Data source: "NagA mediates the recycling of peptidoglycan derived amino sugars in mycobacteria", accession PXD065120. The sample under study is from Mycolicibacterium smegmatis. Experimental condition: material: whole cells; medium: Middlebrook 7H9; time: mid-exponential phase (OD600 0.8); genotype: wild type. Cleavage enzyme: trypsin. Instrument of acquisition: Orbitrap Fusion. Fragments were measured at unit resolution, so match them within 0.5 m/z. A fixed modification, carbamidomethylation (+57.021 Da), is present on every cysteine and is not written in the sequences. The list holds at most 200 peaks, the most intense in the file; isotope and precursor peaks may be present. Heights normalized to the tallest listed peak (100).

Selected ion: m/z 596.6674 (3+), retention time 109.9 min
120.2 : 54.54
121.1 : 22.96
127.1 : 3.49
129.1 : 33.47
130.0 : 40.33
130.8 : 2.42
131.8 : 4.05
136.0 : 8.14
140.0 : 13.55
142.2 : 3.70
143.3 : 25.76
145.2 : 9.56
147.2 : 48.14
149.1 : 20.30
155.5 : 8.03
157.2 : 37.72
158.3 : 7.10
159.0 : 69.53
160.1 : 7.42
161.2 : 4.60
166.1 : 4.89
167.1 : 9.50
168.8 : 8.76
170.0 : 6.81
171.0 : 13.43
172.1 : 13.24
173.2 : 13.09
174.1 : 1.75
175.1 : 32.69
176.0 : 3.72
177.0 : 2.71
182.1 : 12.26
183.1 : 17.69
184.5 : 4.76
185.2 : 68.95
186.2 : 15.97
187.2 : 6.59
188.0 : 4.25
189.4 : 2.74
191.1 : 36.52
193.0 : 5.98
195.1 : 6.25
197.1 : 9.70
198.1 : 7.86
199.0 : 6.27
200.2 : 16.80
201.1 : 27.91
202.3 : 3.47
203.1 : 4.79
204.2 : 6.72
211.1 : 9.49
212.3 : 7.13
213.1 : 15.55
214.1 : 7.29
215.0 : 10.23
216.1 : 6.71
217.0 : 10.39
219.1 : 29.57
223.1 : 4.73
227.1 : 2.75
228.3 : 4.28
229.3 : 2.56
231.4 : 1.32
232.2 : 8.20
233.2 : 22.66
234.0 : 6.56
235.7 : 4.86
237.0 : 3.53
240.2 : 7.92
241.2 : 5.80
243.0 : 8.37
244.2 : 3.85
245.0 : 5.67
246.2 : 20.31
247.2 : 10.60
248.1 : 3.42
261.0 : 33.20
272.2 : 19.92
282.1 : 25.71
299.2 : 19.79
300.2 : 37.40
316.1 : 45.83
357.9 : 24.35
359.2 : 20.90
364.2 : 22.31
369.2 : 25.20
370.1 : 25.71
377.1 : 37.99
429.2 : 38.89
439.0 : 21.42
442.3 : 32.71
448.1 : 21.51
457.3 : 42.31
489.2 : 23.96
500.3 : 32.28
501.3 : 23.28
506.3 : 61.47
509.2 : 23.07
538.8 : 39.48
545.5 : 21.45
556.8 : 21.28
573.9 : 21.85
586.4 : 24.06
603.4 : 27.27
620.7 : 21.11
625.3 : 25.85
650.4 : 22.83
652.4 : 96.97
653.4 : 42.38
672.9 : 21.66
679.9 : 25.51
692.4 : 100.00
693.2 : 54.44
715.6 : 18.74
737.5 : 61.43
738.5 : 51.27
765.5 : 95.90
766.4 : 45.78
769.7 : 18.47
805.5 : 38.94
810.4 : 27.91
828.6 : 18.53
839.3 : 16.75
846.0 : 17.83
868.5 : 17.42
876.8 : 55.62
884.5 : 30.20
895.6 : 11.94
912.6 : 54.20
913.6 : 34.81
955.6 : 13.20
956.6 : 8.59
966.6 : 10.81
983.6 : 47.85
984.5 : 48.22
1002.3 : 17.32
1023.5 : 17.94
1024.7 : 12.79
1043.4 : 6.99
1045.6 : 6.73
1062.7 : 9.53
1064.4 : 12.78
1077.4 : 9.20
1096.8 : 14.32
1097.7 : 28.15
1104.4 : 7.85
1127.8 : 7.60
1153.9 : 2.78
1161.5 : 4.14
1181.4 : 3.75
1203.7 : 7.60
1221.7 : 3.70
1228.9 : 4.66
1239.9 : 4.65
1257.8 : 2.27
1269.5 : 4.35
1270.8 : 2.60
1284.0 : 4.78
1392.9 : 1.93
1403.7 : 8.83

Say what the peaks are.
120.2 imm. F, 129.1 y1-H2O, 147.2 y1, 159.0 imm. W, 246.2 y2, 377.1 y3, 439.0 y7++, 442.3 b4, 489.2 y4-NH3, 506.3 y4, 625.3 y10++, 652.4 b6, 653.4 b6 isotope, 692.4 y5, 693.2 y5 isotope, 765.5 b7, 766.4 b7 isotope, 805.5 y6, 912.6 b8, 913.6 b8 isotope, 983.6 b9, 1023.5 y8, 1096.8 b10

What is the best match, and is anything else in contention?
DGLRPLIFALWEMVK - 0.99

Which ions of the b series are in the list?
b4, b6, b7, b8, b9 and b10.

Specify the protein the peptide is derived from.
GTPase Obg (obg, A0R149), residues 327 to 341.

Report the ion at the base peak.
m/z 692.4 is labelled y5, which refers to the last 5 residues (WEMVK), charge 1+.